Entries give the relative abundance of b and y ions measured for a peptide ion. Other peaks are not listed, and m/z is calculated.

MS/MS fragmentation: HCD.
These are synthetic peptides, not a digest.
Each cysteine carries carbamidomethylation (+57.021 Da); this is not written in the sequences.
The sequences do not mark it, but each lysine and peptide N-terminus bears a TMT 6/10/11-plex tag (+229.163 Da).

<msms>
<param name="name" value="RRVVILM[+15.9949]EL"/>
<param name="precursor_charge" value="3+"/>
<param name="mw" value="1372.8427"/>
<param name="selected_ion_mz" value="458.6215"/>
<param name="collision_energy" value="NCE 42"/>
<moz>132.102 271.690 321.224 370.758 386.271 427.300 483.842 542.372 557.360 740.509 853.593 966.677</moz>
<relInt>380 100 110 539 40 999 819 10 40 30 50 20</relInt>
<annotation>"y1" "b2++" "b3++" "b4++" "b1" "b5++" "b6++" "b2" "b7++" "b4" "b5" "b6"</annotation>
</msms>

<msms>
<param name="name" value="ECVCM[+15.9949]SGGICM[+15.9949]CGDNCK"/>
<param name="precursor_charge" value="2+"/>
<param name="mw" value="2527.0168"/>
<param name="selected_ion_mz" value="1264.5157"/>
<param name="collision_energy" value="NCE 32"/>
<moz>359.213 376.276 519.243 536.306 618.312 650.349 765.376 778.343 822.398 925.378 982.428 1012.410 1129.464 1239.537 1289.494 1459.600 1516.621 1603.653 1750.689</moz>
<relInt>160 170 300 270 380 999 170 300 200 100 260 120 150 210 320 160 140 140 170</relInt>
<annotation>"b1" "y1" "b2" "y2" "b3" "y3" "y4" "b4" "y5" "b5" "y6" "b6" "y7" "b9" "y8" "y10" "y11" "y12" "y13"</annotation>
</msms>

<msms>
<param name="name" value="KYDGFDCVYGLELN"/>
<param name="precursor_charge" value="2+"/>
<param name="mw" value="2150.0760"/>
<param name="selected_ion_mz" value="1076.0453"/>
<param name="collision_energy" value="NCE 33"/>
<moz>133.061 246.145 375.187 587.428 672.837 722.371 750.491 803.902 832.413 865.518 888.955 922.540 953.477 1010.018 1069.608 1184.635 1344.666 1443.734 1606.798 1663.819 1776.903</moz>
<relInt>80 90 20 70 509 579 20 440 999 220 370 20 549 60 20 110 60 70 30 30 10</relInt>
<annotation>"y1" "y2" "y3" "b1" "b7++" "b8++" "b2" "b9++" "b10++" "b3" "b11++" "b4" "b12++" "b13++" "b5" "b6" "b7" "b8" "b9" "b10" "b11"</annotation>
</msms>